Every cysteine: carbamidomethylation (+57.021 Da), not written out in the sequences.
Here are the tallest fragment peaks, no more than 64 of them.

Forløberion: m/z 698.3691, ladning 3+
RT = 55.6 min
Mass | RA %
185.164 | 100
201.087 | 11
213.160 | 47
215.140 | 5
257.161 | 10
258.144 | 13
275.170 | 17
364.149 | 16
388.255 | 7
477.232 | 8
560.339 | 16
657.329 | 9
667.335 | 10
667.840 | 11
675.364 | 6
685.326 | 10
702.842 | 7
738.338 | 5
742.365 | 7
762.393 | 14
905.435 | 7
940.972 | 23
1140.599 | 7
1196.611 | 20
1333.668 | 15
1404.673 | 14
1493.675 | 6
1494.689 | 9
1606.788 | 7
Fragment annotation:
185.164: a2
201.087: int. AE
213.160: b2
215.140: int. TL
257.161: y2-H2O
258.144: y2-NH3
275.170: y2
364.149: int. AEY
388.255: y3
477.232: int. AEYL
560.339: y5
667.335: y12++
667.840: y12++ iso1
675.364: y6
762.393: y7
940.972: y17++
1196.611: y11
1333.668: y12
Best hit: IVAEYLAHGYTLSDTAIQK
Confidence in the match: 0.90
Mods: none | Error: +0.7 ppm | Explained intensity: 80% | Bonds covered: 8 of 18 | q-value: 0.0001 | Precursor neutral mass: 2092.085 Da

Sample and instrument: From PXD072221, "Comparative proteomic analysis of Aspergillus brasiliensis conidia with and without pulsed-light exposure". Species sampled: Aspergillus brasiliensis CBS 101740. Recorded for this sample: strain: CBS 101740; material: conidia; treatment: pulsed light; dose: 1.24 J/cm2. Protease used: trypsin. Spectra were acquired on Q Exactive HF.